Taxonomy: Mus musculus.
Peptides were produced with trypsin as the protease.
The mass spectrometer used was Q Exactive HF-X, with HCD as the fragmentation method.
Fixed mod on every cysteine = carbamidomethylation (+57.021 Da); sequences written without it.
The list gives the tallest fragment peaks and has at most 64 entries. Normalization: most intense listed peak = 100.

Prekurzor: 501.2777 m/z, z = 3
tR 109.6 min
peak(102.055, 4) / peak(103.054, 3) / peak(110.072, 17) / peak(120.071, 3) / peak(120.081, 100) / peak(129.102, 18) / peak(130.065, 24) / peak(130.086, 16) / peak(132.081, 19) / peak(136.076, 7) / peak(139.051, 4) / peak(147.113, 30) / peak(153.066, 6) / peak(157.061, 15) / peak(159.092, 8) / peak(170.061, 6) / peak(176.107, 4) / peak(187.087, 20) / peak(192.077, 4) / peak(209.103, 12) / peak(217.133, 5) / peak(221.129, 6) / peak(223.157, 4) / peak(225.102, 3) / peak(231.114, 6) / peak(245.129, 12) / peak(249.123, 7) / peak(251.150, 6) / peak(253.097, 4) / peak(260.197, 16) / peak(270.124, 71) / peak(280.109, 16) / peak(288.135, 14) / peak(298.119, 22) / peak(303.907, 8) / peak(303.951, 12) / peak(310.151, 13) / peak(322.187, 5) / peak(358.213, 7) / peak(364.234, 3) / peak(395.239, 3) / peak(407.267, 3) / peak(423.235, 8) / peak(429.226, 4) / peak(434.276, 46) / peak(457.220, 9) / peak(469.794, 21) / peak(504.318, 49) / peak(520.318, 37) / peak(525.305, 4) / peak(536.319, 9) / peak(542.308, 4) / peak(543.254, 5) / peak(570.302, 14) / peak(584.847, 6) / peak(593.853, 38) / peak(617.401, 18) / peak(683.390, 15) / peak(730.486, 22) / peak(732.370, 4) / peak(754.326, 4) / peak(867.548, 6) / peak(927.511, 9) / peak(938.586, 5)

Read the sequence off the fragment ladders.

The precursor m/z of 501.2777 at charge 3+ translates to a neutral mass of 1500.811 Da.

With water plus a proton (19.018) as the starting point, the y ladder from the C-terminus reads:
y1 147.113: +128.095 = K
y2 260.197: +113.084 = L/I
y3 407.267: +147.070 = F
y4 504.318: +97.051 = P
y5 617.401: +113.083 = L/I
y6 730.486: +113.085 = L/I
y7 867.548: +137.062 = H
y8 938.586: +71.038 = A
How far from the last y ion to MH+? 563.23 = a gap (residues unknown)

The steps fix <563.23>AHLLPFLK, where a mass stands for residues that they leave open. I and L are not distinguished.

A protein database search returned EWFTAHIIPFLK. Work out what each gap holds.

EWFT accounts for the 563.23 gap (calc. 563.238).
Calculated mass 1500.813 Da; observed 1500.811 Da.

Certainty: high
Peaks accounted for: 147.113 [y_1] | 260.197 [y_2] | 407.267 [y_3] | 504.318 [y_4] | 617.401 [y_5] | 730.486 [y_6] | 867.548 [y_7] | 434.276 [y_7²⁺] | 938.586 [y_8] | 469.794 [y_8²⁺] | 520.318 [y_9²⁺] | 593.853 [y_10²⁺] | 129.102 [y_1-H2O] | 130.086 [y_1-NH3] | 584.847 [y_10-H2O²⁺] | 298.119 [b_2-H2O] | 754.326 [b_6-H2O] | 102.055 [a_1] | 288.135 [a_2] | 209.103 [internal AH] | 217.133 [internal PF-CO] | 221.129 [internal FT-CO] | 223.157 [internal HI-CO] | 231.114 [internal FT-H2O] | 245.129 [internal PF] | 249.123 [internal FT] | 251.150 [internal HI] | 310.151 [internal TAH] | 322.187 [internal AHI] | 358.213 [internal IPF] | 364.234 [internal HII] | 423.235 [internal TAHI] | 457.220 [internal FTAH] | 110.072 [Imm-H] | 120.081 [Imm-F] | 159.092 [Imm-W]